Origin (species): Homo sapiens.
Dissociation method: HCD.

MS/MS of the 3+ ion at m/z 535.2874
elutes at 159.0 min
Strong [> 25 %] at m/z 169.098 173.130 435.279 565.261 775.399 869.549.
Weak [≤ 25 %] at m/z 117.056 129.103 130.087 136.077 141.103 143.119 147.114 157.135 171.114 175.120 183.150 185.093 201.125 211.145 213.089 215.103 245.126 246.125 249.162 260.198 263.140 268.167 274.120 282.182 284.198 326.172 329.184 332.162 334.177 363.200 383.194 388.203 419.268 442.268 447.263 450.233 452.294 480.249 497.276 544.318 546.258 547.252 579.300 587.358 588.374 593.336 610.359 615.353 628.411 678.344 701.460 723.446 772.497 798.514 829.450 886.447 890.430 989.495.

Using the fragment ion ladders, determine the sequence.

With m/z 535.2874 and charge 3+, the precursor has a neutral mass of 1602.840 Da.

y series | from C-terminus | start H2O + H+ (19.018):
y1 175.120: +156.102 = R
y3 363.200: +188.080 = a mass that would fit G + M, or S + T
y4 450.233: +87.033 = S
y5 565.261: +115.028 = D
y6 678.344: +113.083 = L/I
y7 775.399: +97.055 = P
y8 890.430: +115.031 = D
y9 989.495: +99.065 = V
Gap between the last y ion and the whole peptide (MH+): 614.35 = a gap (residues unknown)

b series from the N-terminal end, starting value H+ (1.007):
b2 171.114: +170.107 = a mass that would fit A + V, or G + L/I
b3 284.198: +113.084 = L/I
b4 447.263: +163.065 = Y
b5 544.318: +97.055 = P
b6 615.353: +71.035 = A
b8 829.450: +214.097 = a mass that would fit D + V

Partial sequence: <gap 170.107>LYPAVDPLDS<gap 188.080>R. L is written for L/I.

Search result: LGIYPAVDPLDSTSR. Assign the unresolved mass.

The gap of 170.107 is LG, calculated 170.106.
The gap of 188.080 is TS, calculated 188.080.
The whole peptide comes to 1602.825 Da, against 1602.840 measured.

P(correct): 0.99
Annotation:
136.077 immonium Y
143.119 a2
171.114 b2
175.120 y1
245.126 y2-NH3
268.167 int. PAV
284.198 b3
326.172 int. DPL
332.162 int. YPA
334.177 int. GIY
363.200 y3
383.194 int. PAVD
388.203 y7²⁺
419.268 a4
447.263 b4
450.233 y4
480.249 int. PAVDP
544.318 b5
547.252 y5-H2O
565.261 y5
579.300 y11²⁺
587.358 a6
593.336 int. PAVDPL
615.353 b6
678.344 y6
775.399 y7
829.450 b8
890.430 y8
989.495 y9